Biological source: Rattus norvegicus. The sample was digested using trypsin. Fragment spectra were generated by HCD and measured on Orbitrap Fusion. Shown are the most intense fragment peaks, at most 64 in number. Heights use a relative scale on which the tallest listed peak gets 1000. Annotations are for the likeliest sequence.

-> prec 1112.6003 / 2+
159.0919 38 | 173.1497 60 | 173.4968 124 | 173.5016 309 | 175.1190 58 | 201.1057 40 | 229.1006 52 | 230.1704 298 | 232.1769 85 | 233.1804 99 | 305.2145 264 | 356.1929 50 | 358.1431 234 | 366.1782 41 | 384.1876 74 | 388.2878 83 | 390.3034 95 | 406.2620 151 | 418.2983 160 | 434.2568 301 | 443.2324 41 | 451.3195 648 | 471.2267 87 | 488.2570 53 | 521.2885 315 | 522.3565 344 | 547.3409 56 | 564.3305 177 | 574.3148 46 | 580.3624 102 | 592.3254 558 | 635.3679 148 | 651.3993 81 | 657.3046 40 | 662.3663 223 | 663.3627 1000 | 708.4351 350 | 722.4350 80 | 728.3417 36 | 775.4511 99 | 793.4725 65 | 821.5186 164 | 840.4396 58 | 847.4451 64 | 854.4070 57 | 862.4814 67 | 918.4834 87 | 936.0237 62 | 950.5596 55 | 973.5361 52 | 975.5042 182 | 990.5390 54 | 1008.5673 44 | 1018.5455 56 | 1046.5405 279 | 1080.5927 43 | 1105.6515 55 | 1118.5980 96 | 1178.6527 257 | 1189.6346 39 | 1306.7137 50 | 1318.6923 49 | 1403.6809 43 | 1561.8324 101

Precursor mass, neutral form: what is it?
The expression (m/z − 1.00728) × 2 evaluates to 2223.186 Da.

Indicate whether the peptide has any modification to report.
Yes. What should be reported: a TMTpro tag on the N-terminus and a TMTpro tag on K16.

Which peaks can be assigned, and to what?
imm W 159.0919
internal PM-CO 201.1057
internal PM 229.1006
tag ion 305.2145
internal PME 358.1431
internal PSAGA 384.1876
a1 406.2620
b1 434.2568
y1 451.3195
internal PMEI 471.2267
b2 521.2885
y2 522.3565
a3 564.3305
b3-H2O 574.3148
b3 592.3254
a4 635.3679
internal PMEIW 657.3046
b4 663.3627
y3 708.4351
internal PMEIWA 728.3417
y4 821.5186
b6 847.4451
b7 918.4834
y5 950.5596
b8 975.5042
a9 1018.5455
b9 1046.5405
y7 1178.6527
y9 1306.7137
b12 1403.6809
y12 1561.8324

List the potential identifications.
1. [TMTpro]-ESAAPSAGAPMEIWAK[TMTpro] - 99%

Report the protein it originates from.
Myosin phosphatase Rho interacting protein (Mprip, A0A0G2JUR5), residues 1607 to 1622.